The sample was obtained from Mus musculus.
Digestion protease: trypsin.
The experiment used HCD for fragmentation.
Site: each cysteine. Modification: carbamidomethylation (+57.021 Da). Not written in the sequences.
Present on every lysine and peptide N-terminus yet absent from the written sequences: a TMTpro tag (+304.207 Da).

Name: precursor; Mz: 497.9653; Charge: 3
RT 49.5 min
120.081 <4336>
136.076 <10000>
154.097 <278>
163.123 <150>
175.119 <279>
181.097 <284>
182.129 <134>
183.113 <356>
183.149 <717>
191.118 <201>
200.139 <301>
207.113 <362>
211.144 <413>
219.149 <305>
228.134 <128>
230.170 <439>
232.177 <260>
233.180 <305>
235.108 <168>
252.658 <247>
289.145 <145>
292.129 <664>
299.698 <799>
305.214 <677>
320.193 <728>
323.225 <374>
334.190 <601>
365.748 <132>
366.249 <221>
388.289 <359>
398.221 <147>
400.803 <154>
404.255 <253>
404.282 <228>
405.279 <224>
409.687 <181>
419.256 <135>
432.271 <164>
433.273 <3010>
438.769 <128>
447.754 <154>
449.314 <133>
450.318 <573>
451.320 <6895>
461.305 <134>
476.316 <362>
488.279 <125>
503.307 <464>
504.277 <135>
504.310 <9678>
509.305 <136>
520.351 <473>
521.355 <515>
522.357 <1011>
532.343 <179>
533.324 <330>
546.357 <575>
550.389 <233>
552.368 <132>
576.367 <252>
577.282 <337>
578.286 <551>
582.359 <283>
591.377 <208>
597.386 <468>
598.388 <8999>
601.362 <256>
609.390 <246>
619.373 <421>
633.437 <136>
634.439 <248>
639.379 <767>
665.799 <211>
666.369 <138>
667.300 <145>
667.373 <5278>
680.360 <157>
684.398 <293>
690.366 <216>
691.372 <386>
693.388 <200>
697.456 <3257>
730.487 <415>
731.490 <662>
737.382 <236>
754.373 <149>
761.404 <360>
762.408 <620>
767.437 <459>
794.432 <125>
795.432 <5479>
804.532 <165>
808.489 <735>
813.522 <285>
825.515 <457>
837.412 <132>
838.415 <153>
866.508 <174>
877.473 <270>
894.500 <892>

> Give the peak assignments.
451.32 (y_1 +K) | 598.39 (y_2 +F) | 299.70 (y_2++) | 697.46 (y_3 +V) | 825.52 (y_4 +Q) | 433.27 (b_1 +Q) | 504.31 (b_2 +A) | 667.37 (b_3 +Y) | 795.43 (b_4 +Q) | 894.50 (b_5 +V) | 808.49 (y_4-NH3) | 877.47 (b_5-NH3) | 405.28 (a_1) | 476.32 (a_2) | 639.38 (a_3) | 767.44 (a_4) | 866.51 (a_5) | 200.14 (QV-CO internal) | 207.11 (AY-CO internal) | 228.13 (QV internal) | 235.11 (AY internal) | 292.13 (YQ internal) | 120.08 (Imm-F) | 136.08 (Imm-Y) | 305.21 (whole tag)

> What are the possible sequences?
QAYQVFK
Confidence: 99%

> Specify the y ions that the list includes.
y1, y2, y3 and y4.

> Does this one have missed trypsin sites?
Count: 0.

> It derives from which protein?
LanC-like protein 2 (Lancl2, Q9JJK2), residues 333 to 339.

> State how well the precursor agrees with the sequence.
From the calculated m/z, 497.9654, an error of -0.1 ppm follows.